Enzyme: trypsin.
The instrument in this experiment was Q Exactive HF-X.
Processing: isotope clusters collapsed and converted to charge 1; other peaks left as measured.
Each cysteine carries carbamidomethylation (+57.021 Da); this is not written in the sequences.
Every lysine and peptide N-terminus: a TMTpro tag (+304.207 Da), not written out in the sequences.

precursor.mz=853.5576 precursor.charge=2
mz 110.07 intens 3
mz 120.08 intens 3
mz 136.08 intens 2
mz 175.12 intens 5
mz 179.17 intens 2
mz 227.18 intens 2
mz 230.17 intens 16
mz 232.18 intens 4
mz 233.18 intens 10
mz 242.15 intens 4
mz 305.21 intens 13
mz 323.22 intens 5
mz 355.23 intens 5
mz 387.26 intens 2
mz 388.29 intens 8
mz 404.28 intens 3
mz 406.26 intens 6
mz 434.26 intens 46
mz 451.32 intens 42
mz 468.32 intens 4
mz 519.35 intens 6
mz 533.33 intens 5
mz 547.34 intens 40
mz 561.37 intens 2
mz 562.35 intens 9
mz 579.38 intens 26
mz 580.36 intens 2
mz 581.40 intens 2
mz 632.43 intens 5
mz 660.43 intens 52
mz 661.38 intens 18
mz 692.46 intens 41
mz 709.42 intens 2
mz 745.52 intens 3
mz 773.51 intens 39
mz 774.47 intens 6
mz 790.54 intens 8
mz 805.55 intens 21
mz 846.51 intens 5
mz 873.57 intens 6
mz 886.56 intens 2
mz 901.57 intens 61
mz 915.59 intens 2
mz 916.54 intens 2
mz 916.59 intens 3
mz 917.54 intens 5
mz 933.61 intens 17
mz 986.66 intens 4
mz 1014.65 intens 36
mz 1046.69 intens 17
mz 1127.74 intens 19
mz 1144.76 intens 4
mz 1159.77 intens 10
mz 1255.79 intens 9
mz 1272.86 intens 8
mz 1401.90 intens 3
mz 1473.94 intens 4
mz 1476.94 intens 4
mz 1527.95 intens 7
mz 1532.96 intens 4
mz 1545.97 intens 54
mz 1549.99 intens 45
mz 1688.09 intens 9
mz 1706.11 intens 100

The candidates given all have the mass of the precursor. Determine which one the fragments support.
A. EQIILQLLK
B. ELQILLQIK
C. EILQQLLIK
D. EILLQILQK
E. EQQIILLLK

Answer: D
b and y ions matched to peaks: 6 for A, 10 for B, 9 for C, 16 for D and 5 for E.

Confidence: very strong
Annotation:
y1	451.32
y2	579.38
y3	692.46
y4	805.55
y5	933.61
y6	1046.69
y7	1159.77
y8	1272.86
b1	434.26
b2	547.34
b3	660.43
b4	773.51
b5	901.57
b6	1014.65
b7	1127.74
b8	1255.79
y2-H2O	561.37
y2-NH3	562.35
a1	406.26
a2	519.35
a3	632.43
a4	745.52
a5	873.57
a6	986.66
parent	1706.11
internal IL	227.18
internal LQ	242.15
internal LLQ	355.23
internal ILLQ	468.32
tag ion	305.21